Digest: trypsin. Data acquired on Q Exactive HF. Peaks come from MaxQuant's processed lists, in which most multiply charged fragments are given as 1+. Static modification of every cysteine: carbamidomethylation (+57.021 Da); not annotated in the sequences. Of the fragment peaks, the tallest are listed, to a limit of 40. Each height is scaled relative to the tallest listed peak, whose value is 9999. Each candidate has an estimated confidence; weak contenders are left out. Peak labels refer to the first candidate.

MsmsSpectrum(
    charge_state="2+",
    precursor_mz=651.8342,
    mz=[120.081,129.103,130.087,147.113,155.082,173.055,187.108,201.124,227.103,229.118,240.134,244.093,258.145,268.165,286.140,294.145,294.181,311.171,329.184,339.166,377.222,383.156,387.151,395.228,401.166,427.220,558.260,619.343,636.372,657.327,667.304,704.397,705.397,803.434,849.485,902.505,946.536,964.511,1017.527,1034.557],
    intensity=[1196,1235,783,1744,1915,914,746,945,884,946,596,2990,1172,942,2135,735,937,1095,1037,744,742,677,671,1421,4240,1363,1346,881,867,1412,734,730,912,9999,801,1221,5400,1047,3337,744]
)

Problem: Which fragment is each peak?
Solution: 147.113 (y1 +K), 377.222 (y3 +MV), 619.343 (y5 +LE), 803.434 (y7 +PS), 902.505 (y8 +V), 1017.527 (y9 +D), 173.055 (b2 +DG), 286.140 (b3 +I), 401.166 (b4 +D), 129.103 (y1-H2O), 130.087 (y1-NH3), 383.156 (b4-H2O), 258.145 (a3), 201.124 (internal-SL), 229.118 (internal-ID), 427.220 (internal-PSLE), 558.260 (internal-PSLEM), 657.327 (internal-PSLEMV)

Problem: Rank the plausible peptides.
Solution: DGIDVPSLEMVK
Estimated probability: 0.99

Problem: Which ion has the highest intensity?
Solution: You are looking at y7 at m/z 803.434, which corresponds to the last 7 residues (PSLEMVK), charge 1+.

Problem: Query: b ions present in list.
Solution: b2, b3 and b4.

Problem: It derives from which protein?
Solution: 5-methyltetrahydropteroyltriglutamate--homocysteine S-methyltransferase (BJF96_g7492, A0A2J8FR33), residues 104 to 115.

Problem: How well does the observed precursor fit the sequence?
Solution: Calculated m/z 651.8341 implies an error of +0.1 ppm.